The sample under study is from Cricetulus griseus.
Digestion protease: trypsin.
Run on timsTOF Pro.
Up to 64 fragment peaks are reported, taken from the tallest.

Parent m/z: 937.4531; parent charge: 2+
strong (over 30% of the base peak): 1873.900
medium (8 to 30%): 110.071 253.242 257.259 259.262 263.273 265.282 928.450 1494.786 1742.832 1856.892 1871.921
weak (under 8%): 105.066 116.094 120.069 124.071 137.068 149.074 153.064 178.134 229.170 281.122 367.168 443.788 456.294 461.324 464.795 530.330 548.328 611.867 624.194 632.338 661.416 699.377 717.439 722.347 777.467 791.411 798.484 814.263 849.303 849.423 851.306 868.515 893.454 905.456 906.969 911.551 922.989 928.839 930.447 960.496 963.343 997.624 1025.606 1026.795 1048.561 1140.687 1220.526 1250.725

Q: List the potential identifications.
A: (tmtpro)-GVSIHLNPQEDSC(cam)N
Confidence: firm

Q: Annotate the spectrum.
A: y5 = 624.194, y7 = 849.303, y8 = 963.343, b3 = 548.328, b4 = 661.416, b5 = 798.484, b6 = 911.551, b7 = 1025.606, b9 = 1250.725, b11 = 1494.786, b12(2+) = 791.411, b3-H2O = 530.330, prec-H2O(2+) = 928.450, prec = 1873.900, imm H = 110.071

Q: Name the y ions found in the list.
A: y5, y7 and y8.